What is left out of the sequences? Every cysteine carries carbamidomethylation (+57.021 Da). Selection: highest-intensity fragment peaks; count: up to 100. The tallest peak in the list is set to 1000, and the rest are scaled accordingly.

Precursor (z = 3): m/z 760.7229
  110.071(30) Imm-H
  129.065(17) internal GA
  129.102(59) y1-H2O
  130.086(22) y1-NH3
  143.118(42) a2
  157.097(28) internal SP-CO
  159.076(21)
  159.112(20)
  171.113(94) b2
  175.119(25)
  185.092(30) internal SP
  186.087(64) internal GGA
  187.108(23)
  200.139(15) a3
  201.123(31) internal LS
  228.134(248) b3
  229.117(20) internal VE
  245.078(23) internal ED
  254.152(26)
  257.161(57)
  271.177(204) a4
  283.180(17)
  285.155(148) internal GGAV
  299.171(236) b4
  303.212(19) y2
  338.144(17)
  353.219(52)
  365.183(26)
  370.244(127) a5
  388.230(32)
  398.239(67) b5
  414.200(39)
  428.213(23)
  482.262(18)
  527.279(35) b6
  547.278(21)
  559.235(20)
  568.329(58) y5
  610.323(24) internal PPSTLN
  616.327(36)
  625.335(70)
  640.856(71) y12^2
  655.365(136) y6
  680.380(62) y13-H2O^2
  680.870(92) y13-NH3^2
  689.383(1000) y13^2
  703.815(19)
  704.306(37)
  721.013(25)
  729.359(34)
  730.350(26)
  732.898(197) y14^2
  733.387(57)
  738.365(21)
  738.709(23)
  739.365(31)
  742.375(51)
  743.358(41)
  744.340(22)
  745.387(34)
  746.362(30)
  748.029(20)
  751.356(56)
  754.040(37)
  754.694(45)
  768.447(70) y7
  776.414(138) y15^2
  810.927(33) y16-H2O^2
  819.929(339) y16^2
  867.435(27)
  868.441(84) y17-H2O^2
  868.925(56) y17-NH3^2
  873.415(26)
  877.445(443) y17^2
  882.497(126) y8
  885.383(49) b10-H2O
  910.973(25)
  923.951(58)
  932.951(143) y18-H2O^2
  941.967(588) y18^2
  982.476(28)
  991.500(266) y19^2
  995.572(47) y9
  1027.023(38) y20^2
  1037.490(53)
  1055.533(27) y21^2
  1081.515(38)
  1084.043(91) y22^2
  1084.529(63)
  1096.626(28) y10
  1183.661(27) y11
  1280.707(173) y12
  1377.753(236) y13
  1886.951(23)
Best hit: LGGAVEDSSSPPSTLNLSGAHRK
Assignment confidence: 99%
Alternative assignments: none close
Formula: C95H158N30O35
Explained intensity: 81%
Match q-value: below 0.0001
Protein match: Caytaxin (Atcay, Q8BHE3)
Observed mass: 2279.147 Da
Order taken from the database: G19-H21, R22-K23

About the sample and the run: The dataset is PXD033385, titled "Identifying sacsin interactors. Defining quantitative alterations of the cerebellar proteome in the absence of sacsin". Species listed for the study: Homo sapiens and Mus musculus. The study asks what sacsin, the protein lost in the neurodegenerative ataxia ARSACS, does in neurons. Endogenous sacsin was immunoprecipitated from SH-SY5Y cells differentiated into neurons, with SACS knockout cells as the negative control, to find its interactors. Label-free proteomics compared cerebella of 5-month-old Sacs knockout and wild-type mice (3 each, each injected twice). Digestion of the proteins employed trypsin. Fragmentation was done with HCD.